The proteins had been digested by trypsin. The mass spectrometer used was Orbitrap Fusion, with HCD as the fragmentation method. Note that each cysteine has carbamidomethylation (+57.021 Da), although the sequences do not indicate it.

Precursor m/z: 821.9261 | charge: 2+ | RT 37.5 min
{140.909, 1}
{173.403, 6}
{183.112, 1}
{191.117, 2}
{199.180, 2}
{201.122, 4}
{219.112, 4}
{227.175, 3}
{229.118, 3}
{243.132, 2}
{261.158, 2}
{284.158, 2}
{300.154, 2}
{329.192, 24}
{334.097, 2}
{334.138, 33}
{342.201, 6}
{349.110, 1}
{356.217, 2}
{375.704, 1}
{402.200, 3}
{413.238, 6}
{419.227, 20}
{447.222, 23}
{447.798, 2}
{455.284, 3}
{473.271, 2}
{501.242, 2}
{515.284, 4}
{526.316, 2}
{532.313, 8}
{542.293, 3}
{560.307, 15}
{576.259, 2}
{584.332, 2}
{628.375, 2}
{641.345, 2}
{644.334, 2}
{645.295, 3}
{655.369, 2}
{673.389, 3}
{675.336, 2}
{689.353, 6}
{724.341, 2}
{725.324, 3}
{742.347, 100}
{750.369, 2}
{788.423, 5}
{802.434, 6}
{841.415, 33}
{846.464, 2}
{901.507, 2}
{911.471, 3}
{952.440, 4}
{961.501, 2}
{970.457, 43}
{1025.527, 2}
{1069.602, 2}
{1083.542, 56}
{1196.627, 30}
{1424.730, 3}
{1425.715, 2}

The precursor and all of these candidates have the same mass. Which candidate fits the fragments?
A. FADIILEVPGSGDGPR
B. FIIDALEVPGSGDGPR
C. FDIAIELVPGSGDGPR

A, sequence FADIILEVPGSGDGPR.

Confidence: 0.99
Peak annotations: 329.192 [y3] | 501.242 [y5] | 645.295 [y7] | 742.347 [y8] | 841.415 [y9] | 970.457 [y10] | 1083.542 [y11] | 1196.627 [y12] | 1424.730 [y14] | 219.112 [b2] | 334.138 [b3] | 447.222 [b4] | 560.307 [b5] | 673.389 [b6] | 802.434 [b7] | 901.507 [b8] | 724.341 [y8-H2O] | 725.324 [y8-NH3] | 952.440 [y10-H2O] | 542.293 [b5-H2O] | 191.117 [a2] | 419.227 [a4] | 532.313 [a5] | 199.180 [internal II-CO] | 201.122 [internal DI-CO] | 227.175 [internal II] | 229.118 [internal DI] | 243.132 [internal LE] | 300.154 [internal ADI] | 342.201 [internal DII] | 356.217 [internal ILE] | 413.238 [internal ADII] | 455.284 [internal DIIL]